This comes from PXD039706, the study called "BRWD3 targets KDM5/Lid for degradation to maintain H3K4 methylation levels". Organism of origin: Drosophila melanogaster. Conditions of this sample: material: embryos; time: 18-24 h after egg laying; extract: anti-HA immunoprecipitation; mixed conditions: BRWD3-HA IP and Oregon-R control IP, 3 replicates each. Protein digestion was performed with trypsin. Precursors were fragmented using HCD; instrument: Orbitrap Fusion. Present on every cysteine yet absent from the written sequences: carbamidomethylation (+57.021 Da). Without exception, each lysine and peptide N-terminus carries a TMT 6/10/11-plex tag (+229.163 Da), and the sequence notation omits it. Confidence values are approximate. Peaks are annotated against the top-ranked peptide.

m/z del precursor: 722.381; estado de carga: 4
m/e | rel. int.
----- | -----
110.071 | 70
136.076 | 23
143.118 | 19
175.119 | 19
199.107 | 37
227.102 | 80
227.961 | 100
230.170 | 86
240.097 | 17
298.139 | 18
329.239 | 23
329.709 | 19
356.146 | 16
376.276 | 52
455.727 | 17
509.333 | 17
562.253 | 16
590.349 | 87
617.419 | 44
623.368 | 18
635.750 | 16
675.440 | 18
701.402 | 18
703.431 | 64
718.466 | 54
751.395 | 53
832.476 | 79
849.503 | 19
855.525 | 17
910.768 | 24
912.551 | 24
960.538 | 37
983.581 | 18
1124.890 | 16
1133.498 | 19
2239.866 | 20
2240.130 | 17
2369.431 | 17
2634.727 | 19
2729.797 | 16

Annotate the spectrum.
110.071 → immonium H
136.076 → immonium Y
199.107 → int(PE-CO)
227.102 → int(PE)
230.170 → cleaved tag
298.139 → int(PEA)
329.239 → b1
356.146 → int(PEE)
376.276 → y1
590.349 → b3
617.419 → y4
675.440 → a4
703.431 → b4
718.466 → y5
751.395 → y12^2
832.476 → b5
855.525 → y6
912.551 → y7
960.538 → b6
983.581 → y8

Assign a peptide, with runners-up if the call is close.
  VFNLEQPEAQPEEYAGHTGAIK | 99%

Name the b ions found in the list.
b1, b3, b4, b5 and b6.